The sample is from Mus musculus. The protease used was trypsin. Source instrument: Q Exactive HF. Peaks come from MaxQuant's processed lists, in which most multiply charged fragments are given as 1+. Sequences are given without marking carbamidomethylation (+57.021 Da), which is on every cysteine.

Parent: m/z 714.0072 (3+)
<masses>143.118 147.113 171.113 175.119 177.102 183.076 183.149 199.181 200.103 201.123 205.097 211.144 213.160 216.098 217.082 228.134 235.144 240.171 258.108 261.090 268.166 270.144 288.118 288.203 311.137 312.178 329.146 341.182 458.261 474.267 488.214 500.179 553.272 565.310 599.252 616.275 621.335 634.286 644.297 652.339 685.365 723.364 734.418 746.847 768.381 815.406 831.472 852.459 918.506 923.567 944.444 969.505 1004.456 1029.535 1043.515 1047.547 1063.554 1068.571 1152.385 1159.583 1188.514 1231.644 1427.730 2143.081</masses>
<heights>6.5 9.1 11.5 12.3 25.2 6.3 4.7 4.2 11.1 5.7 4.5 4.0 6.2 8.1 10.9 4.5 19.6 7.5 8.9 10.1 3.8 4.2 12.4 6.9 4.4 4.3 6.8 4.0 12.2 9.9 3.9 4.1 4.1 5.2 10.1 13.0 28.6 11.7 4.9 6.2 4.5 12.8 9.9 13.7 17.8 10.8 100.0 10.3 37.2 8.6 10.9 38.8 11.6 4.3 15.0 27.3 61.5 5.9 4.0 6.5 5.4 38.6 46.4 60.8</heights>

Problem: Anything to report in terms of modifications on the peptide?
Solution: Negative.

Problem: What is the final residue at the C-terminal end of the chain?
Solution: K = lysine.

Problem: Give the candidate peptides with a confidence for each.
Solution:
  QSSMTVMEAQESPLFNNVK (99%)

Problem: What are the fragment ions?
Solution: 147.11 = y1; 216.10 = b2; 311.14 = EAQ-H2O internal; 329.15 = EAQ internal; 474.27 = y4; 616.28 = b6-H2O; 621.34 = y5; 634.29 = b6; 685.37 = PLFNNV internal; 734.42 = y6; 831.47 = y7; 918.51 = y8; 1029.54 = y9-H2O; 1047.55 = y9

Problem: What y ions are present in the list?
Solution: y1, y4, y5, y6, y7, y8 and y9.

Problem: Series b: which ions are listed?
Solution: b2 and b6.

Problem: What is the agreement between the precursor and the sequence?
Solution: The m/z calculates to 714.0065, so the error is +1.0 ppm.